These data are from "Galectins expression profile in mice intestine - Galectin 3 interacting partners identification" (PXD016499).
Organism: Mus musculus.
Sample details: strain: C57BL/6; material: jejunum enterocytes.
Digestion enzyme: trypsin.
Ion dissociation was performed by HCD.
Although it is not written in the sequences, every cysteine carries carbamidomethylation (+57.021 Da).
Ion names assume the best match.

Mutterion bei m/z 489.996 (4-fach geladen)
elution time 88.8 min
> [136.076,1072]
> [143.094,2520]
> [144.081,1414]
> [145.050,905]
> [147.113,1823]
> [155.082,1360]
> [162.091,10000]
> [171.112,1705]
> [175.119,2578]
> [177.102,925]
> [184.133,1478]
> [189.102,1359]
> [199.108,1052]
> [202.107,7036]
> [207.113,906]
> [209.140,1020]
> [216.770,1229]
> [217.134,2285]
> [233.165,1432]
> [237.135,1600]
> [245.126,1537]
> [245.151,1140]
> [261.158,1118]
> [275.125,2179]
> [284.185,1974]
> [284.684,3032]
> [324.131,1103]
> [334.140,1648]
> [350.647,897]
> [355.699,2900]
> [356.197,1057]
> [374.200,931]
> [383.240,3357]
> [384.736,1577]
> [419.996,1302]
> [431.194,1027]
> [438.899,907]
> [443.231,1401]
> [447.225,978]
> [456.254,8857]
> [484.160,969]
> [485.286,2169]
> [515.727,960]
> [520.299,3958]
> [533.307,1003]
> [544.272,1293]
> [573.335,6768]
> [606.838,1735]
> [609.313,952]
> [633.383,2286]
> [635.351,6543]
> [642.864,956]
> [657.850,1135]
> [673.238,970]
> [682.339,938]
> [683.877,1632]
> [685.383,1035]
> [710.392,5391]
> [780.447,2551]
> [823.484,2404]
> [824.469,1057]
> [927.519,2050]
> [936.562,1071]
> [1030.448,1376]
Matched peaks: y1 +K = 147.11; y3 +HV = 383.24; y4 +H = 520.30; y5 +I = 633.38; y6 +F = 780.45; y7 +F = 927.52; y10^2 +PFL = 642.86; b5 = 673.24; b8 +PFL = 1030.45; b8^2 = 515.73; a1 = 162.09; internal-ADH = 324.13; internal-CADH = 484.16
Likeliest peptide: [Acetyl]-FCADHPFLFFIHHVK
Estimated confidence: 85%
Modified residues: acetylation on the N-terminus; Bonds covered: 7 of 14; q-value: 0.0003; Measured neutral mass: 1955.955 Da; Order not shown by the fragments: F1-H5, P6-L8, H13-V14